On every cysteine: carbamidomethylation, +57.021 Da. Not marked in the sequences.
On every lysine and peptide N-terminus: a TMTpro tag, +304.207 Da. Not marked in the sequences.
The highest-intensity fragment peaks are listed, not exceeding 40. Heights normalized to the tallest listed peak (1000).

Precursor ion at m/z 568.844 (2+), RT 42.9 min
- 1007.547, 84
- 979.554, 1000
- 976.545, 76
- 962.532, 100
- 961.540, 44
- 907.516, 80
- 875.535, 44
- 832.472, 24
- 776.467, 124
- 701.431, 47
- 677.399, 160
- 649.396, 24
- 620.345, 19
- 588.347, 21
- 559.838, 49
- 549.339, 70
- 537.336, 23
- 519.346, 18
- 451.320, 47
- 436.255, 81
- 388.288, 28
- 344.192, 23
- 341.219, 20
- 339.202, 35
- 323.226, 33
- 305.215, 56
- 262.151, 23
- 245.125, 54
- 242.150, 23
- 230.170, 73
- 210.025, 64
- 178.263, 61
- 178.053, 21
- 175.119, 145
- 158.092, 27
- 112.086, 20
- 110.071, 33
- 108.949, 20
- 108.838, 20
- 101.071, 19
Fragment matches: 175.12 [y1], 262.15 [y2], 588.35 [y5], 701.43 [y6], 436.26 [b1], 549.34 [b2], 677.40 [b3], 776.47 [b4], 875.54 [b5], 158.09 [y1-NH3], 245.13 [y2-NH3], 344.19 [y3-NH3], 559.84 [parent-H2O 2+], 341.22 [int(IQV)], 101.07 [immonium Q], 112.09 [immonium R-NH3], 305.22 [cleaved tag]
Likeliest peptide: MIQVVSR
Probability: 99%
Other contenders: -
Modifications: only the fixed ones | Molecular formula: C43[13C]7H90N12[15N]2O13S | Monoisotopic mass: 1135.6708 Da | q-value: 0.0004 | Species: Mus musculus

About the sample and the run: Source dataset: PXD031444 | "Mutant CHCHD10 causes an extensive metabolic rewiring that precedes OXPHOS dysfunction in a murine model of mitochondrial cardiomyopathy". The sample material stems from Mus musculus. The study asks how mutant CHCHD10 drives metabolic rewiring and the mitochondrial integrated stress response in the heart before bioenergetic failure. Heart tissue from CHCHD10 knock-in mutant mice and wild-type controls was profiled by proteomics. Recorded for this sample: material: heart. The peptides come from proteins digested with trypsin. Mass spectrometer Orbitrap Fusion Lumos, fragmentation HCD.